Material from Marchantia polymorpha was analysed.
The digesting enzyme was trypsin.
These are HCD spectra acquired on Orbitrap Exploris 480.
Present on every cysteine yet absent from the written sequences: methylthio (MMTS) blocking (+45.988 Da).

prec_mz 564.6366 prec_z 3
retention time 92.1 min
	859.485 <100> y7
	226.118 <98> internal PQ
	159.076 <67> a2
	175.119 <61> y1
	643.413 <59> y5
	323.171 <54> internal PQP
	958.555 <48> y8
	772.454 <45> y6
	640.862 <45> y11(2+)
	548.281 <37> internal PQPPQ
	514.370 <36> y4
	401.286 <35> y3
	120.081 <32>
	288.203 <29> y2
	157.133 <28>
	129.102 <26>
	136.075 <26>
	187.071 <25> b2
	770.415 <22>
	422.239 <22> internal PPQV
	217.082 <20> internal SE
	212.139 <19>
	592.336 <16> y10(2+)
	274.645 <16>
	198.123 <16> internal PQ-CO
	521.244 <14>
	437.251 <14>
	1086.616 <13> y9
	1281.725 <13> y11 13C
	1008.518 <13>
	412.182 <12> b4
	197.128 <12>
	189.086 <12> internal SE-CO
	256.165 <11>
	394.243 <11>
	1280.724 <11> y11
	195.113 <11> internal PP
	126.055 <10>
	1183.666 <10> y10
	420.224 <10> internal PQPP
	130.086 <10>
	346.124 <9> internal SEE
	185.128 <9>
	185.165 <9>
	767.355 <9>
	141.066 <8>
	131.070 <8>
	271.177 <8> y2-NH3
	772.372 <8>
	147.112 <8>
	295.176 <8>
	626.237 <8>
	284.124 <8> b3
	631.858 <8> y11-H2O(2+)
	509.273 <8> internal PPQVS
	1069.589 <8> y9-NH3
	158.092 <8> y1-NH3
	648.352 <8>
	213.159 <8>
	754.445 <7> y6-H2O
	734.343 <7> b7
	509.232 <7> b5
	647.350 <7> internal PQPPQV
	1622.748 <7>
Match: DAPQPPQVSEELLIR (99%)
Elemental formula: C74H122N20O25
Explained intensity: 73%
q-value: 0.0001
Observed mass: 1690.888 Da
Stretches of unproven order: D1-A2